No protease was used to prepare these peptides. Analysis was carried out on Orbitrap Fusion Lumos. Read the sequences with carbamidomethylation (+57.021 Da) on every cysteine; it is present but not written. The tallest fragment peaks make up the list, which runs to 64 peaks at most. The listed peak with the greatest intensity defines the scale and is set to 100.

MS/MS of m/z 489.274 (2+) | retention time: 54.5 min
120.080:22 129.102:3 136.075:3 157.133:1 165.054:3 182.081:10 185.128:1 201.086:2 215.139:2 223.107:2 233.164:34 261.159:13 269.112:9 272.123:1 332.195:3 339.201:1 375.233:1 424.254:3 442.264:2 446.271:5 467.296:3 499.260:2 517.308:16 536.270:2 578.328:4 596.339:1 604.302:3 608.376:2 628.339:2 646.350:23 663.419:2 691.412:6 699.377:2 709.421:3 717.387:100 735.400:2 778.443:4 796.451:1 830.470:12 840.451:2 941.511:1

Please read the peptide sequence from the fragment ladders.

Precursor (2+) at m/z 489.274: neutral mass 976.533 Da.

Start at 19.018 (water plus a proton) and follow the y series from the C-terminus:
y ion 375.233: +356.215 = unidentified residues
y ion 446.271: +71.038 = A
y ion 517.308: +71.037 = A
y ion 646.350: +129.042 = E
y ion 717.387: +71.037 = A
y ion 830.470: +113.083 = L/I
Beyond the last y ion, up to the whole peptide (MH+): 147.07 = F

The b ions, taken from the N-terminus, build up from a proton (1.007):
b2 261.159: +260.152 = a mass that would fit F + L/I
b3 332.195: +71.036 = A

Together the steps give FLAEAA<gap 356.215>, with each open stretch written as its mass. Mass does not tell L from I, so L stands for either.

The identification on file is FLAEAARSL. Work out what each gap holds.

356.215 Da is RSL, whose residues add up to 356.217.
The whole peptide comes to 976.534 Da, against 976.533 measured.

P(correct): 0.99
Explained peaks: 120.08 -> imm. F, 157.13 -> int LA-CO, 185.13 -> int LA, 201.09 -> int AE, 233.16 -> a(2), 261.16 -> b(2), 272.12 -> int AEA, 332.20 -> b(3), 375.23 -> y(3), 446.27 -> y(4), 517.31 -> y(5), 628.34 -> y(6)-H2O, 646.35 -> y(6), 699.38 -> y(7)-H2O, 717.39 -> y(7), 830.47 -> y(8)
Further peaks fit a co-eluting peptide: ELKAPGISY (2+, m/z 489.27): 182.08 -> y(1), 269.11 -> y(2), 442.26 -> b(4), 536.27 -> y(5), 596.34 -> b(6), 709.42 -> b(7), 735.40 -> y(7), 796.45 -> b(8)